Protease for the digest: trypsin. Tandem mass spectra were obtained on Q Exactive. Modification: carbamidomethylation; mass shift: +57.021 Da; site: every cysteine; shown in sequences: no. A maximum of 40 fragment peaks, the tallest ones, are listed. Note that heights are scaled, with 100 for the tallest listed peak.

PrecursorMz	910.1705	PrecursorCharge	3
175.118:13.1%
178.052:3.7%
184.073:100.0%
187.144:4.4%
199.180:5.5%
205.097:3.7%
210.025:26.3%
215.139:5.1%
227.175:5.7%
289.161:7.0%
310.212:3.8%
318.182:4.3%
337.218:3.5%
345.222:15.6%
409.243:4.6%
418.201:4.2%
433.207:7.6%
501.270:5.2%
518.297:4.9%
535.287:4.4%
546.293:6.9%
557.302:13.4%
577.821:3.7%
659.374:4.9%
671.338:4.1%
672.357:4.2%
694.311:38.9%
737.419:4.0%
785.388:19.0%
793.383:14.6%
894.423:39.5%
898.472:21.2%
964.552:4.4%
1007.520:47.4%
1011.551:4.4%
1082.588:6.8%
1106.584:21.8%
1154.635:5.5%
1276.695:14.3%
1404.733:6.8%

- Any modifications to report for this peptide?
  None to report.

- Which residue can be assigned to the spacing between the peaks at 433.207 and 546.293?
  Difference 113.086, in line with leucine or isoleucine (L/I) (residue mass 113.084).

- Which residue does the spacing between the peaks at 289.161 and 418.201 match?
  With a residue mass of 129.043, glutamate (E) matches the gap of 129.040.

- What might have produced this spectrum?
  GFVELLGPPLTSLQGLVLTVFEENR (firm, 99%)

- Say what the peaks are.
  175.118 is y1, 187.144 is LT-CO internal, 199.180 is LL-CO internal, 205.097 is b2, 215.139 is LT internal, 227.175 is LL internal, 289.161 is y2, 409.243 is PPLT internal, 418.201 is y3, 433.207 is b4, 518.297 is a5, 546.293 is b5, 659.374 is b6, 694.311 is y5, 793.383 is y6, 894.423 is y7, 1007.520 is y8, 1106.584 is y9, 1276.695 is y11, 1404.733 is y12

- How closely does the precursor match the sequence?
  The calculated m/z comes out at 910.1688, for an error of +1.8 ppm.